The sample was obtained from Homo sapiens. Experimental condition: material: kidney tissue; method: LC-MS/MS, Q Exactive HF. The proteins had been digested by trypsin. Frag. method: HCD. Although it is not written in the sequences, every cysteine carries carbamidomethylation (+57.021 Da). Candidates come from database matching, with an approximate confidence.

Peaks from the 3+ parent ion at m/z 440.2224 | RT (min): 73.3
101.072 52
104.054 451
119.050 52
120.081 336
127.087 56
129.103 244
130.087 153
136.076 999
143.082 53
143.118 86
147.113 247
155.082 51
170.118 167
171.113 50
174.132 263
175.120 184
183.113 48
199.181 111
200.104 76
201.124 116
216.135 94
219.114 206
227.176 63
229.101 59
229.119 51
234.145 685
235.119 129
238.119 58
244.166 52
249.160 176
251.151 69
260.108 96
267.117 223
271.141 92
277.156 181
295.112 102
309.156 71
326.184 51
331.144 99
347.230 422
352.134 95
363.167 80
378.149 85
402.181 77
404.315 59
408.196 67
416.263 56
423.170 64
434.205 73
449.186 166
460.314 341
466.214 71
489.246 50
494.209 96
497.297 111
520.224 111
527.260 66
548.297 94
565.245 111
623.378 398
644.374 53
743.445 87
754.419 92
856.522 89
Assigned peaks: 147.11 [y1]; 234.15 [y2]; 347.23 [y3]; 460.31 [y4]; 623.38 [y5]; 754.42 [y6]; 295.11 [b2]; 352.13 [b3]; 423.17 [b4]; 494.21 [b5]; 565.25 [b6]; 129.10 [y1-H2O]; 130.09 [y1-NH3]; 216.14 [y2-H2O]; 267.12 [a2]; 466.21 [a5]; 143.08 [internal AA]; 183.11 [internal IS-H2O]; 199.18 [internal LI-CO]; 200.10 [internal GAA]; 201.12 [internal IS]; 227.18 [internal LI]; 249.16 [internal YL-CO]; 260.11 [internal MGA]; 271.14 [internal GAAA]; 277.16 [internal YL]; 331.14 [internal MGAA]; 408.20 [internal MYL]; 104.05 [immonium M]; 136.08 [immonium Y]
Match: YMGAAAMYLISK
Confidence in the match: confident, 99%
Modified residues: none; Calculated monoisotopic mass: 1317.6461 Da; Intensity explained: 65%; Order taken from the database: Y1-M2